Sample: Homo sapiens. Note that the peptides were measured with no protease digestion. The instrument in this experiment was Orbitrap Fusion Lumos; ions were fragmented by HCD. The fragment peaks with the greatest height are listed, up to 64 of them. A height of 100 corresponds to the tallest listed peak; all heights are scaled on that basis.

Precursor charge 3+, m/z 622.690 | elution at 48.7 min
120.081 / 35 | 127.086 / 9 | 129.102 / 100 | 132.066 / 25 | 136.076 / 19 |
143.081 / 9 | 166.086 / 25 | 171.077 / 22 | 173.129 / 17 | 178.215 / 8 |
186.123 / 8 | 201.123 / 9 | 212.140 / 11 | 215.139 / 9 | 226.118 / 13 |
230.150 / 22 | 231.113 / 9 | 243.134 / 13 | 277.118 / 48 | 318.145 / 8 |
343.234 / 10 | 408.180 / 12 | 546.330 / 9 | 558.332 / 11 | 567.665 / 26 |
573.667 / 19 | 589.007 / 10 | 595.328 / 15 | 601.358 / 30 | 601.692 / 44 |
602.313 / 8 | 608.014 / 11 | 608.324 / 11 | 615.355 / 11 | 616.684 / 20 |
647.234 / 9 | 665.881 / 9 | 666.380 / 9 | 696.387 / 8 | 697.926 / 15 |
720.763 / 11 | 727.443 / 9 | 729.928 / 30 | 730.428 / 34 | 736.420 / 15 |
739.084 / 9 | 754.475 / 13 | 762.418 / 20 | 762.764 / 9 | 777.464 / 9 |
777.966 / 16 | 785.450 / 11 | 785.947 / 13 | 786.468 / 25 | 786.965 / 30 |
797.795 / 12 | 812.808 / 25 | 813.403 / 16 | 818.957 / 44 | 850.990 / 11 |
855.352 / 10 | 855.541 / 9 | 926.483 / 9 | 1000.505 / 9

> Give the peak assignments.
166.086 -> y1 | 762.418 -> y13²⁺ | 818.957 -> y14²⁺ | 589.007 -> y15³⁺ | 230.150 -> b2 | 343.234 -> b3 | 727.443 -> b6 | 855.541 -> b7 | 665.881 -> b12²⁺ | 729.928 -> b13²⁺ | 786.468 -> b14²⁺ | 850.990 -> b15²⁺ | 277.118 -> y2-H2O | 212.140 -> b2-H2O | 777.464 -> b14-H2O²⁺ | 601.358 -> precursor-CH4SO³⁺ | 616.684 -> precursor-H2O³⁺ | 120.081 -> F immonium | 601.692 -> precursor-CH4SO³⁺ 13C | 666.380 -> b12²⁺ 13C | 730.428 -> b13²⁺ 13C | 777.966 -> b14-H2O²⁺ 13C | 786.965 -> b14²⁺ 13C

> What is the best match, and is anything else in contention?
TKIIRDKGTM[Oxidation]LGKIEF
Confidence: very strong